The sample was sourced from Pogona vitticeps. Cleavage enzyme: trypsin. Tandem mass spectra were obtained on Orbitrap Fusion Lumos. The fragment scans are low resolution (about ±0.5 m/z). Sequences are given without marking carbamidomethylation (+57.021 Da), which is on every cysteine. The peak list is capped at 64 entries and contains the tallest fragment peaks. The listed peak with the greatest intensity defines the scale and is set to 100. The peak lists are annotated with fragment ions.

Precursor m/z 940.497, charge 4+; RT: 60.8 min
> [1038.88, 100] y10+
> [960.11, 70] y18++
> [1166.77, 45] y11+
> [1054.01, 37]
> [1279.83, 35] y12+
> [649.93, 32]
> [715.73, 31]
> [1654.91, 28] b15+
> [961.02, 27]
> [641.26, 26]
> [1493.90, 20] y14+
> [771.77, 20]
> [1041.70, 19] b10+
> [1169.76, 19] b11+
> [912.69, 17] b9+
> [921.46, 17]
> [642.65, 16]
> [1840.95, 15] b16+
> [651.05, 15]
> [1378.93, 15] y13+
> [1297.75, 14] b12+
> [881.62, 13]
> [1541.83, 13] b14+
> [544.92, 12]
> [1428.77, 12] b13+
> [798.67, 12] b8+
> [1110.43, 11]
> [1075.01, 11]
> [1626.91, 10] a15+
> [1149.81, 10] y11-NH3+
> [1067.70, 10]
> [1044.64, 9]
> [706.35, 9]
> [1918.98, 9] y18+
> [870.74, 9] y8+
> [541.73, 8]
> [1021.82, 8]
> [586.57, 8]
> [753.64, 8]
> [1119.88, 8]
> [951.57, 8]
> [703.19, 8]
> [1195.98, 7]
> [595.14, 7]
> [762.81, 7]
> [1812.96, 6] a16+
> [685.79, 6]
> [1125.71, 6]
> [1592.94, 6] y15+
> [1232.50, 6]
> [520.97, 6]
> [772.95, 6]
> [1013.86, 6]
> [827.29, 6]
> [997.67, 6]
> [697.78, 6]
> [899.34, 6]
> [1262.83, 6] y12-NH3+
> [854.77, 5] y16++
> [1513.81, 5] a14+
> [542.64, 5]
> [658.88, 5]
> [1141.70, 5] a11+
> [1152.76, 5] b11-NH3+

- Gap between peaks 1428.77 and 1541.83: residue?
  It works out to 113.06, which fits leucine or isoleucine (L/I) (residue mass 113.08).

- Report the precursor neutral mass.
  The m/z less the proton mass (1.00728), all multiplied by 4, is 3757.959 Da.

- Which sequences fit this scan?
  TAGARVELNEQQMLLWPNDVDVLQPAVNLPKGSR 0.99

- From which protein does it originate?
  2',3'-cyclic-nucleotide 3'-phosphodiesterase (CNP, A0A6J0V362), residues 337 to 370.

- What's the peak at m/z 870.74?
  The peak at m/z 870.74 is y8+: the last 8 residues (VNLPKGSR), charge 1+.

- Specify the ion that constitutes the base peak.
  Peak m/z 1038.88 -> y10+: the last 10 residues (PAVNLPKGSR), charge 1+.

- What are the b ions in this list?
  b8, b9, b10, b11, b12, b13, b14, b15 and b16.